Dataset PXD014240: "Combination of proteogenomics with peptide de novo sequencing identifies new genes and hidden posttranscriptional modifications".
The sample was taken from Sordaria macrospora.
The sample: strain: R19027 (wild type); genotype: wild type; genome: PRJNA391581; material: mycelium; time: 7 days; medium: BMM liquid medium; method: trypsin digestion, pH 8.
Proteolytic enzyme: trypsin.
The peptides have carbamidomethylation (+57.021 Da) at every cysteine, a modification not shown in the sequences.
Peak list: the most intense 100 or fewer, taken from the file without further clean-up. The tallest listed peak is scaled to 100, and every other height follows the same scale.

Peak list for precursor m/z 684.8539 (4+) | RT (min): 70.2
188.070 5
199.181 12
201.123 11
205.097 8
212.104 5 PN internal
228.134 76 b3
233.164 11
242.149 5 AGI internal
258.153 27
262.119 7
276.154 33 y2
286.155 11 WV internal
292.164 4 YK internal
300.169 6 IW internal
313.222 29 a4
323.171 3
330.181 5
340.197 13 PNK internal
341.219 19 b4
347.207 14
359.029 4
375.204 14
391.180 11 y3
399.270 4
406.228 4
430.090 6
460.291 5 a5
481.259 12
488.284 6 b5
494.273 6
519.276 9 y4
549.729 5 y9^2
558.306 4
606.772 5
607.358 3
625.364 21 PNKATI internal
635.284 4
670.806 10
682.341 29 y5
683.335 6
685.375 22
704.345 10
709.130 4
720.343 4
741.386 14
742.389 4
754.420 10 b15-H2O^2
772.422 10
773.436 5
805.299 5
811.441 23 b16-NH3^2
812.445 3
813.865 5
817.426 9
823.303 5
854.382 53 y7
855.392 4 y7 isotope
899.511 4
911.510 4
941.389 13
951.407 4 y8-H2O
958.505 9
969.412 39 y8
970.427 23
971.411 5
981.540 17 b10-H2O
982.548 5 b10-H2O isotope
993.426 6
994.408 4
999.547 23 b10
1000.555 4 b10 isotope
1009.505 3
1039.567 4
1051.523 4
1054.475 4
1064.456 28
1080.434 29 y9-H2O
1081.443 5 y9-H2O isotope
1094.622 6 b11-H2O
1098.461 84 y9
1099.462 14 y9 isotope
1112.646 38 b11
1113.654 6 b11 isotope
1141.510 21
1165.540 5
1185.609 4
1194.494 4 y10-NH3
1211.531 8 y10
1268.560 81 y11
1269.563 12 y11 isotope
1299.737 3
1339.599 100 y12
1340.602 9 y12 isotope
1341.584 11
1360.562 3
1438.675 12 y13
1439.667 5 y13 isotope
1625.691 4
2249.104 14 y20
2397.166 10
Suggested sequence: GGLIFPNKATIWVAGIEDGDYKDEK [very strong, 99%]
Share of listed intensity explained: 66%
Species: Sordaria macrospora
Measured neutral mass: 2735.386 Da
Residues whose order the peaks leave open: G1-L3, P6-T10, G19-D20, E24-K25